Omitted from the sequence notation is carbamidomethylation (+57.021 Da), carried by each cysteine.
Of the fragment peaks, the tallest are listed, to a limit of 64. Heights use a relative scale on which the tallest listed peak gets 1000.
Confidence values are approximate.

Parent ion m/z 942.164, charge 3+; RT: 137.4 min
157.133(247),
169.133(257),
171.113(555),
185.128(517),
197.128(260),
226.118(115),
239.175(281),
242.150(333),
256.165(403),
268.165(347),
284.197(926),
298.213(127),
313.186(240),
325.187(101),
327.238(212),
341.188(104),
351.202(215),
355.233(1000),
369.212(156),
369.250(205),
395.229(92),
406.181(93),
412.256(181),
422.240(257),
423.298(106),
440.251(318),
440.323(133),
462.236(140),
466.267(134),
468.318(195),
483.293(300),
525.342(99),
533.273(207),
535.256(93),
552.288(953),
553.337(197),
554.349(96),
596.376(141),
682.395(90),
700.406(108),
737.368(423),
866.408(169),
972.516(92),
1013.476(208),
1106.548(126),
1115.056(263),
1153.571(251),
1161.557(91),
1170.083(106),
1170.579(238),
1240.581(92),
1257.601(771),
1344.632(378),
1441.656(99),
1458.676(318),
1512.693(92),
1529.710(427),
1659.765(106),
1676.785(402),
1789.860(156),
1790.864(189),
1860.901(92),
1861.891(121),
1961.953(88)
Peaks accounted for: 355.233 is b4; 552.288 is y5; 284.197 is b3; 1257.601 is y11; 171.113 is b2; 185.128 is int(AI); 1529.710 is y14; 737.368 is y7; 256.165 is int(AIA); 1676.785 is y15; 1344.632 is y12; 268.165 is int(PVA); 242.150 is int(LQ); 440.251 is int(PVATA); 1458.676 is y13; 1115.056 is y21^2+; 197.128 is int(PV); 169.133 is int(PV-CO); 157.133 is int(AI-CO); 313.186 is int(ALQ); 1170.579 is y22-NH3^2+; 327.238 is a4; 1013.476 is y9; 369.250 is int(AIAL); 553.337 is int(PVATAL); 468.318 is b5; 1790.864 is y16 isotope; 866.408 is y8; 369.212 is int(PVAT); 1789.860 is y16; 596.376 is b6; 440.323 is a5; 298.213 is int(IAL); 1106.548 is y21-NH3^2+; 1861.891 is y17 isotope; 226.118 is int(QP); 1170.083 is y22-H2O^2+; 1659.765 is y15-NH3; 325.187 is int(QPV); 1441.656 is y13-NH3; 535.256 is y5-NH3; 406.181 is int(PNGH); 1240.581 is y11-NH3; 1860.901 is y17; 1512.693 is y14-NH3; 1961.953 is y18
Call: VAIALQPVATALFANSPFFEGQPNGHK (confidence 99%)
Modified residues: none
Elemental formula: C131H198N34O36
Monoisotopic mass: 2823.4708 Da
Share of listed intensity explained: 82%
Source protein: Glutamate--cysteine ligase (gshA, Q5LMD8)
Protein positions: 197-223
Order not fixed by the main ion series: V1-A2, P7-A9, P17-F18, G21-Q22, P23-K27

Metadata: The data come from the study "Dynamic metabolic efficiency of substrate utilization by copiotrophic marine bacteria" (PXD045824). The study's record names Alteromonas macleodii and Ruegeria pomeroyi DSS-3. Experimental condition: strain: DSS-3; material: cells; medium: acetate. Proteins were subjected to digestion with trypsin. What were the spectra measured on? Orbitrap Fusion.